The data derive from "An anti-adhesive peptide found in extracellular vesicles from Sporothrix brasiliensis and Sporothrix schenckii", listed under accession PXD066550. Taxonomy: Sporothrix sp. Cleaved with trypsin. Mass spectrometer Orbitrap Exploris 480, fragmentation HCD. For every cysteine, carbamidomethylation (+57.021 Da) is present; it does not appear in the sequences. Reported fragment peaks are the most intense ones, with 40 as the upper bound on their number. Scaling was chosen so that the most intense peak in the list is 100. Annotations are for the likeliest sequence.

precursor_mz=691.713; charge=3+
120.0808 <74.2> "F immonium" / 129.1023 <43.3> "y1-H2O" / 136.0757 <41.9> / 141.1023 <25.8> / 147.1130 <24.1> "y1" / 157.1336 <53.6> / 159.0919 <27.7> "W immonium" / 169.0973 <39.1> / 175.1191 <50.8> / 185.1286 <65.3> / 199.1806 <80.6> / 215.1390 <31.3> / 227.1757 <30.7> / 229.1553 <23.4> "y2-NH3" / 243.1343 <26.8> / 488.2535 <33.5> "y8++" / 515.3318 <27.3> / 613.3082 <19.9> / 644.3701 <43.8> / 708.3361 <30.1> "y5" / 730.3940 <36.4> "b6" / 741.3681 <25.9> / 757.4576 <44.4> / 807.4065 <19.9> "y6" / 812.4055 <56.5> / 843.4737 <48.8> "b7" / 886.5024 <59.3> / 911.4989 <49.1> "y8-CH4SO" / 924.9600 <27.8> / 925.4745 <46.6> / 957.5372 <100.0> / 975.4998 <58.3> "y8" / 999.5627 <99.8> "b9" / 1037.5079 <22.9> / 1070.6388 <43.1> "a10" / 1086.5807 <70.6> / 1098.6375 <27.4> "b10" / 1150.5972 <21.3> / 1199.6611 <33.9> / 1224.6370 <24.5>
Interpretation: EFRPSILVGVPAVWEM(+15.99)VK
Probability correct: 0.90
Modifications: oxidation on M16
Molecular formula: C97H153N23O25S
Calculated monoisotopic mass: 2072.1129 Da
Backbone bonds with an ion: 7 of 17
Protein: Long-chain fatty acid-CoA ligase (FAA4_2, A0ABP0DRJ8)
Measured neutral mass: 2072.117 Da
Residues the ladder does not order: E1-I6, V8-G9, P11-A12, W14-V17